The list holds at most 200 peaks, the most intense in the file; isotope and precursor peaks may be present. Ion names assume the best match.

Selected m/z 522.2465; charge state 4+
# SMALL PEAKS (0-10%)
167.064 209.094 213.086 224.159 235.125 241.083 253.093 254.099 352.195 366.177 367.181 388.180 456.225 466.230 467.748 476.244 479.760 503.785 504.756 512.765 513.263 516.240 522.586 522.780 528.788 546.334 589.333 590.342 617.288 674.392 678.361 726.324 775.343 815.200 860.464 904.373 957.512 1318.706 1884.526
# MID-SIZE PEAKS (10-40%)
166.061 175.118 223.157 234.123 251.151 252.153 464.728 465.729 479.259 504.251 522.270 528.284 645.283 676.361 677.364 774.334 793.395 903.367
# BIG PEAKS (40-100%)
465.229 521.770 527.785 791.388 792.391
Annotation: 175.118 y1, 352.195 y10^3, 479.259 y9^2, 479.760 y9^2 M+1, 516.240 b4, 527.785 y10^2, 528.284 y10^2 M+1, 528.788 y10^2 M+2, 546.334 y5, 617.288 a5, 645.283 b5, 674.392 y6, 774.334 b6, 775.343 b6 M+1, 860.464 y8, 903.367 b7, 904.373 b7 M+1, 957.512 y9
Shortlist:
1. RTEEEEEEPPDAQTAAKR (high)
Modified residues: none | Formula: C84H136N26O36 | Calculated monoisotopic mass: 2084.9611 Da | Explained intensity: 22% | Backbone bonds with an ion: 10 of 17 | Source protein: Regulator of G-protein signaling 10 (Rgs10, Q9CQE5) | Protein's organism: Mus musculus | Measured neutral mass: 2084.957 Da
Likely also present: LHDSLATER, charge 2, m/z 521.27; its peaks: 251.151 b2, 366.177 b3, 476.244 y4, 589.333 y5, 676.361 y6, 791.388 y7

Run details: Sample: Mus musculus. Digestion was done with trypsin. Measured on Orbitrap Exploris 480 (HCD).